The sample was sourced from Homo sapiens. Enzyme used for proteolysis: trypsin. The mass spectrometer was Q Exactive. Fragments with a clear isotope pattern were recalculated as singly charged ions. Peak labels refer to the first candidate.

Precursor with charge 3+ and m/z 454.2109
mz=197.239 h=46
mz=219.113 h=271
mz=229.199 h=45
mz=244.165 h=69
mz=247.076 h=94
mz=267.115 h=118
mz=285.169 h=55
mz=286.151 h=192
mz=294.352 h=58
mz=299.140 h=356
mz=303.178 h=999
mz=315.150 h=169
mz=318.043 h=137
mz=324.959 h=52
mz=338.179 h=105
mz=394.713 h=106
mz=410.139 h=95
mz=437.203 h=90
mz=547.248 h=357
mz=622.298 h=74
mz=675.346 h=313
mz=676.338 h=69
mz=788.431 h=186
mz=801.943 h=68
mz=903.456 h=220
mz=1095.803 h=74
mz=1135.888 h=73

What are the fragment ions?
m/z 247.08: internal MD
m/z 285.17: y2-H2O
m/z 286.15: y2-NH3
m/z 299.14: a2
m/z 303.18: y2
m/z 338.18: y5²⁺
m/z 394.71: y6²⁺
m/z 410.14: internal YMD
m/z 547.25: y4
m/z 675.35: y5
m/z 788.43: y6
m/z 903.46: y7

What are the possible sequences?
YYMDLKEN[Deamidated]QR, probability 0.99